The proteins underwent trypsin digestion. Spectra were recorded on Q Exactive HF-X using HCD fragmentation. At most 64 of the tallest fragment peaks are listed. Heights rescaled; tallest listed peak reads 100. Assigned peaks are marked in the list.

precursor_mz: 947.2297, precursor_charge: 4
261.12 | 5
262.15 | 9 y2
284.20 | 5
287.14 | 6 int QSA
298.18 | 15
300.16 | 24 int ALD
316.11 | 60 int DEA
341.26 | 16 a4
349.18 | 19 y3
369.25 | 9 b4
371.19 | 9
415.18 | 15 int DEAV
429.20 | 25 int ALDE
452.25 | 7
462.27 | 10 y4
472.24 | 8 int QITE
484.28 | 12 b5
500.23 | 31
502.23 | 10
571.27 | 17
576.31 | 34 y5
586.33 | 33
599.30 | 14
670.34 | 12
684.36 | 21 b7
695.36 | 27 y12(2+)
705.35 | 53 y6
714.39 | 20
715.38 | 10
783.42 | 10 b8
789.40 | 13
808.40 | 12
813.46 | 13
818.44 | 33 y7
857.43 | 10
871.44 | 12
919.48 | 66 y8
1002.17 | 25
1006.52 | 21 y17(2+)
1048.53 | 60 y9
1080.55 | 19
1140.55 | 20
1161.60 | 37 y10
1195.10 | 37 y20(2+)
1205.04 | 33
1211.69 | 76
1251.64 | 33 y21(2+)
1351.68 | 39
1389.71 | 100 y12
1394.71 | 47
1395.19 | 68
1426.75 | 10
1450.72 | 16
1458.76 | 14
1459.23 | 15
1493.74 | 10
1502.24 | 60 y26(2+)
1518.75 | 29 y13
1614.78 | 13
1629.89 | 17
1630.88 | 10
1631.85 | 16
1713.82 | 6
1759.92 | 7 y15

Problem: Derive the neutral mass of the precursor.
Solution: 3784.890 Da, which is the difference m/z − 1.00728 multiplied by 4.

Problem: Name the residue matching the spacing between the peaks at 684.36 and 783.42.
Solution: Spacing 99.06 -> valine (V), residue mass 99.07.

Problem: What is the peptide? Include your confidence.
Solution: ALALDEAVSQSAQITEFHDKIEPMLETLENLSSR
Match confidence: almost certain, 99%

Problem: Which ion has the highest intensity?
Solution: m/z 1389.71 represents y12, namely the last 12 residues (PMLETLENLSSR), charge 1+.

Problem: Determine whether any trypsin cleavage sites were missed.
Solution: 1 altogether: after K20.

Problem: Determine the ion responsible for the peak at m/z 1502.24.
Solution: The peak at m/z 1502.24 belongs to y26(2+), i.e. the last 26 residues (SQSAQITEFHDKIEPMLETLENLSSR), charge 2+.

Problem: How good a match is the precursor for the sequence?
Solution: By calculation the m/z is 947.2280, which means an error of +1.8 ppm.